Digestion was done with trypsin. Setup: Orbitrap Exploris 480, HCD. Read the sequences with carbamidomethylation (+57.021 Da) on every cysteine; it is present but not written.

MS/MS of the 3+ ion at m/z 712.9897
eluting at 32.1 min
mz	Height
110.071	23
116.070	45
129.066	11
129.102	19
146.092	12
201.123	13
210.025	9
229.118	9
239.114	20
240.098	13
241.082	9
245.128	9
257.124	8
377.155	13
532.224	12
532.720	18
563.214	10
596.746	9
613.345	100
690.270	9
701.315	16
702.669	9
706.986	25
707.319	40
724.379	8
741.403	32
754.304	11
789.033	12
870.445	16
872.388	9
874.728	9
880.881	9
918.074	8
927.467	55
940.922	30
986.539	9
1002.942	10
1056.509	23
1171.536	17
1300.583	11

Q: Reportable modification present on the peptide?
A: None.

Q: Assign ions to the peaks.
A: imm(H) (110.071); y1+ (116.070); b2-H2O+ (239.114); b2-NH3+ (240.098); y2-H2O+ (245.128); b2+ (257.124); b3-NH3+ (377.155); b9-H2O++ (532.224); b9-NH3++ (532.720); b5-NH3+ (563.214); b10-H2O++ (596.746); y5+ (613.345); b12-NH3++ (690.270); parent-H2O+++ (706.986); parent-NH3+++ (707.319); y6-NH3+ (724.379); y6+ (741.403); b13-NH3++ (754.304); y7+ (870.445); y15++ (872.388); b15-NH3++ (880.881); y8+ (927.467); y16++ (940.922); b17-NH3++ (1002.942); y9+ (1056.509); y10+ (1171.536); y11+ (1300.583)

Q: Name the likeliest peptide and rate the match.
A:
  QQHGEKEEDEGEQPRPFP 99%

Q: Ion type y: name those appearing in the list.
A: y1, y5, y6, y7, y8, y9, y10, y11, y15 and y16.

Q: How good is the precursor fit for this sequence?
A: Taking 712.9909 as the calculated m/z, the error equals -1.7 ppm.

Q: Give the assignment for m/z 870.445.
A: The peak at m/z 870.445 is assigned to y7+, which represents the last 7 residues (EQPRPFP), charge 1+.

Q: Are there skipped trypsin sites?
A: The chain stayed uncut after K6, which makes 1.